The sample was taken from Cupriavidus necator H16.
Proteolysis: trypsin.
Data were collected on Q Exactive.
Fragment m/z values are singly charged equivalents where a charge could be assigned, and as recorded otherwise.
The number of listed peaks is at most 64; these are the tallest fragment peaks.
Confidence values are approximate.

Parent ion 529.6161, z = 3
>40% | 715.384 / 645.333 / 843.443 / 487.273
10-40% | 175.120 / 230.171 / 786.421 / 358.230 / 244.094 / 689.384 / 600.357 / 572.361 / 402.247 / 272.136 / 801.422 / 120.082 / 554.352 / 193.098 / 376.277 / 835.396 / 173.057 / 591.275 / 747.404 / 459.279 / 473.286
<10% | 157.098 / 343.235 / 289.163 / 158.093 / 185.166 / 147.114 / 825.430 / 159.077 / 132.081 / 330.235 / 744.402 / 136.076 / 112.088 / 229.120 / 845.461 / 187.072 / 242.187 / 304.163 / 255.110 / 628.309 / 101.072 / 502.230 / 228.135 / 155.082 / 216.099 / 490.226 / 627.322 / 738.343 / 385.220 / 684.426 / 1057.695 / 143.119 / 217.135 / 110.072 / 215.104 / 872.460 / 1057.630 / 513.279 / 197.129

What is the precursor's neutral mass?
1585.826 Da, obtained as 3 × (m/z − 1.00728).

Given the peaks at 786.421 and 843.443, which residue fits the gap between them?
Gap of 57.022 observed, consistent with residue mass 57.021 for glycine (G).

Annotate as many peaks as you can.
101.072 (immonium Q) | 112.088 (immonium R-NH3) | 157.098 (int GV) | 158.093 (y(1)-NH3) | 159.077 (int DA-CO) | 173.057 (int DG) | 175.120 (y(1)) | 187.072 (int DA) | 215.104 (int VD) | 228.135 (int LN) | 229.120 (int ID) | 230.171 (whole tag) | 244.094 (int DAG) | 272.136 (y(2)-NH3) | 289.163 (y(2)) | 330.235 (a(1)) | 358.230 (b(1)) | 385.220 (y(3)-NH3) | 402.247 (y(3)) | 459.279 (a(2)) | 473.286 (y(4)) | 487.273 (b(2)) | 513.279 (y(5)-NH3) | 572.361 (a(3)) | 600.357 (b(3)) | 627.322 (y(6)-H2O) | 628.309 (y(6)-NH3) | 645.333 (y(6)) | 715.384 (b(4)) | 744.402 (y(7)) | 786.421 (b(5)) | 801.422 (y(8)) | 825.430 (b(6)-H2O) | 843.443 (b(6)) | 872.460 (y(9))

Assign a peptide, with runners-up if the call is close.
- (tmt)-QEIDAGVDGALNR | 0.99

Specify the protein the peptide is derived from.
Ysc84 actin-binding domain-containing protein (H16_A0495, Q0KEC6), residues 41 to 53.